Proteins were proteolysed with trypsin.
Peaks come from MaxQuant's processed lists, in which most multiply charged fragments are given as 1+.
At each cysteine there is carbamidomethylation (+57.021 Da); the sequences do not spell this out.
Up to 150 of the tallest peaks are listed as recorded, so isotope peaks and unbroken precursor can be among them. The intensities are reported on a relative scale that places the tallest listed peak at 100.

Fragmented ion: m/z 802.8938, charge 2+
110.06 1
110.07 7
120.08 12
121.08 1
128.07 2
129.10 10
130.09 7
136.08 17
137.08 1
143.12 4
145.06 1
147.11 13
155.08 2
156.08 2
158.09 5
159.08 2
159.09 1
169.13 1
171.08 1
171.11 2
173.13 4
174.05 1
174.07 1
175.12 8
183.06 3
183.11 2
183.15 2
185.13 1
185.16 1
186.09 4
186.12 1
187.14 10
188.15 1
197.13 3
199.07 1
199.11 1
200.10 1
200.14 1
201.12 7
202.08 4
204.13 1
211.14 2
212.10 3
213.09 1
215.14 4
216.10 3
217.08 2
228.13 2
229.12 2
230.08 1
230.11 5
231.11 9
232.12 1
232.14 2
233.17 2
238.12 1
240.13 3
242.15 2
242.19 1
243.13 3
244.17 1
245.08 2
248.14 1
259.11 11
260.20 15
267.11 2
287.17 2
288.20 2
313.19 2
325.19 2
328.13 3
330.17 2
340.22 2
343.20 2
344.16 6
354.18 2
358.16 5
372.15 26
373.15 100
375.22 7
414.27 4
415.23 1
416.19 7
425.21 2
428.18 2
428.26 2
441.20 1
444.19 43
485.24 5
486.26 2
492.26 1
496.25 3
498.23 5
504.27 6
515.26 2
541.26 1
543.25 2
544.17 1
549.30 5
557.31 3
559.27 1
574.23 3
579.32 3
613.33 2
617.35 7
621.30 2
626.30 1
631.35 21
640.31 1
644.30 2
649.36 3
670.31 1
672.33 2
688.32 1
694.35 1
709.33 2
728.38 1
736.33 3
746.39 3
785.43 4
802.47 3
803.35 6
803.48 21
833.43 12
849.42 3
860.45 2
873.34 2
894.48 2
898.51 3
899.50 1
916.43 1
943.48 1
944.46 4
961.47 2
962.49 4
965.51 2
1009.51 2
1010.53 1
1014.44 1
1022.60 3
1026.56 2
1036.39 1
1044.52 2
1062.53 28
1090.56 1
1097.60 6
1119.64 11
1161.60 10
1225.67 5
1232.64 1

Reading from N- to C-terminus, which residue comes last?
That is lysine (K).

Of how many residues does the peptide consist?
It contains 14 residues.

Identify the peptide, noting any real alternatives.
[Gln->pyro-Glu]-QFNAVTQSELEDLK
How sure: 0.99

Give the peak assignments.
y1	147.11
y2	260.20
y3	375.22
y4	504.27
y5	617.35
y6	746.39
y7	833.43
y9	1062.53
y10	1161.60
y11	1232.64
b2	259.11
b3	373.15
b4	444.19
b5	543.25
b6	644.30
y1-H2O	129.10
y1-NH3	130.09
y2-H2O	242.19
y4-H2O	486.26
y6-H2O	728.38
y8-H2O	943.48
y8-NH3	944.46
y9-H2O	1044.52
b6-H2O	626.30
a2	231.11
a4	416.19
a5	515.26
internal AV-CO	143.12
internal NA-CO	158.09
internal AV	171.11
internal VT-CO	173.13
internal VT-H2O	183.11
internal NA	186.09
internal SE-H2O	199.07
internal VT	201.12
internal TQ-H2O	212.10
internal EL-CO	215.14
internal QS	216.10
internal SE	217.08
internal DL	229.12
internal TQ	230.11
internal EL	243.13
internal ED	245.08
internal LED	358.16
imm. F	120.08
imm. F M+1	121.08
a2 M+1	232.12